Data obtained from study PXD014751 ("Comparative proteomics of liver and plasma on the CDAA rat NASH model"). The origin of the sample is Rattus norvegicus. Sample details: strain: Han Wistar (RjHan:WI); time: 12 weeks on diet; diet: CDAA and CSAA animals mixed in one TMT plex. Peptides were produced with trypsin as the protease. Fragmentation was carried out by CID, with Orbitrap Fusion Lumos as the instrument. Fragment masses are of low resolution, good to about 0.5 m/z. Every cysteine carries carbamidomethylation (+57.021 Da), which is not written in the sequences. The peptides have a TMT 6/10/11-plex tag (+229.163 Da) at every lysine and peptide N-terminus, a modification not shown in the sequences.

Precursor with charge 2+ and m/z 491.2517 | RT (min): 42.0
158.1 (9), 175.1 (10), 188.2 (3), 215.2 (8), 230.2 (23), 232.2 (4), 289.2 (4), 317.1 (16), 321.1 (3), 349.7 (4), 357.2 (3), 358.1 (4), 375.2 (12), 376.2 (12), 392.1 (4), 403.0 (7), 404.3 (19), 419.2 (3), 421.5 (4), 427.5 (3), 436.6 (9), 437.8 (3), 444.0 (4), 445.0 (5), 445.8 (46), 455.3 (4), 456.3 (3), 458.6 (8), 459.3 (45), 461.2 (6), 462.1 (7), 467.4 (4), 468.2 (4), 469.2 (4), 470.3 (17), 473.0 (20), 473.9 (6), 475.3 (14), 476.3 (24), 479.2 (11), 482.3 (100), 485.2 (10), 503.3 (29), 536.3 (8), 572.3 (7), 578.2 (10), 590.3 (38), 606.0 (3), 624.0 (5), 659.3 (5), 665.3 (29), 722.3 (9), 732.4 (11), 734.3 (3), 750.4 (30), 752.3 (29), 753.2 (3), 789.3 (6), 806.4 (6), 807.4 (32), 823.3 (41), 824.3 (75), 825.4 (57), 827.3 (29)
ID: SSVCSGR - 90%
Mods: only the fixed ones; Chemical formula: C35[13C]4H69N12[15N]O14S; Calculated monoisotopic mass: 980.4912 Da; Mass error: -2.4 ppm; Share of listed intensity explained: 39%; Bond coverage: 5 of 6; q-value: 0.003; Neutral mass: 980.489 Da; Order taken from the database: C4-S5
Assignments: 158.1 is y1-NH3, 175.1 is y1, 215.2 is y2-NH3, 232.2 is y2, 289.2 is a1, 317.1 is b1, 376.2 is a2, 404.3 is b2, 461.2 is y4-H2O, 462.1 is y4-NH3, 475.3 is a3, 479.2 is y4, 482.3 is p-H2O²⁺, 485.2 is b3-H2O, 503.3 is b3, 578.2 is y5, 665.3 is y6, 732.4 is b5-H2O, 750.4 is b5, 789.3 is b6-H2O, 807.4 is b6